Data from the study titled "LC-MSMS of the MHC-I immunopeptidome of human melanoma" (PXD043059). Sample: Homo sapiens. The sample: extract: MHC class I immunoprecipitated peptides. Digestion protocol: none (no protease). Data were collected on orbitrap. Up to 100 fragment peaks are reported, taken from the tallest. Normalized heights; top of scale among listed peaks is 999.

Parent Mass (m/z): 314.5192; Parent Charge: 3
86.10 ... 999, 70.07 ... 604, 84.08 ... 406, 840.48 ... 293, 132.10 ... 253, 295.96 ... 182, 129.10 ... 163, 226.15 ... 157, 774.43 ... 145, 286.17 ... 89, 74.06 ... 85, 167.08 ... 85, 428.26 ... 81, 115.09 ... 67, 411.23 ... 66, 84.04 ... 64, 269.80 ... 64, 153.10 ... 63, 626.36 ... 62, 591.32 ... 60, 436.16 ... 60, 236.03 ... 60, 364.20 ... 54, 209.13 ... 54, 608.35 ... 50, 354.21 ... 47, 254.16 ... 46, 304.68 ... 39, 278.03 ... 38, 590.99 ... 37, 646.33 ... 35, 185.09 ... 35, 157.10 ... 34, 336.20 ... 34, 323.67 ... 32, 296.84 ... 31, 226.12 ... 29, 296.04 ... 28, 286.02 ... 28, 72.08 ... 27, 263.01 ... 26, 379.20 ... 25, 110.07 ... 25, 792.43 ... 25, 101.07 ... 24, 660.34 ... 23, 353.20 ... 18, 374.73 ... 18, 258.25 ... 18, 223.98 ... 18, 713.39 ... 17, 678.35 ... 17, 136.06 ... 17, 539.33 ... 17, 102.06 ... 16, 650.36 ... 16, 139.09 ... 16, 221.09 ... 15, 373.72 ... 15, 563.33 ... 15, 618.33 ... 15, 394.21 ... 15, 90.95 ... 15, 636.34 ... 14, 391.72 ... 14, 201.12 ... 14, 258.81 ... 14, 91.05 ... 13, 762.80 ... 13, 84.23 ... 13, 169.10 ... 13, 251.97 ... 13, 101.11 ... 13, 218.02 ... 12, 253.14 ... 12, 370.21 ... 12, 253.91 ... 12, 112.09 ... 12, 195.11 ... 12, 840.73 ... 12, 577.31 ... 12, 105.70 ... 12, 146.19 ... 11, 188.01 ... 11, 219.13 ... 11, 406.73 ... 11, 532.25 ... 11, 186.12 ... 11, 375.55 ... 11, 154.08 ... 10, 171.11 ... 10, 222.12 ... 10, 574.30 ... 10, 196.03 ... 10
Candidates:
1) KPQGKPSSL, firm, 98%
PTMs: none
Backbone bonds with an ion: 6 of 8
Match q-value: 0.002
From protein: Mediator of RNA polymerase II transcription subunit 1 (MED1, Q15648)
Position in protein: 1173-1181
Order not fixed by the main ion series: K1-P2, P6-S7
What each peak is: 86.10 -> L/I immonium; 70.07 -> P immonium; 84.08 -> K-17 immonium; 132.10 -> y(1); 226.15 -> b(2); 167.08 -> internal-PS-18; 411.23 -> b(4); 84.04 -> Q-17 immonium; 209.13 -> b(2)-17; 354.21 -> b(3); 185.09 -> internal-PS; 157.10 -> internal-PS-28; 336.20 -> b(3)-18; 226.12 -> internal-PQ; 792.43 -> b(8)-18; 101.07 -> Q immonium; 353.20 -> b(7)-18^2; 539.33 -> b(5); 394.21 -> b(4)-17; 201.12 -> y(2)-18; 169.10 -> b(3)-17^2; 101.11 -> a(1); 370.21 -> internal-GKPS; 219.13 -> y(2); 186.12 -> internal-GK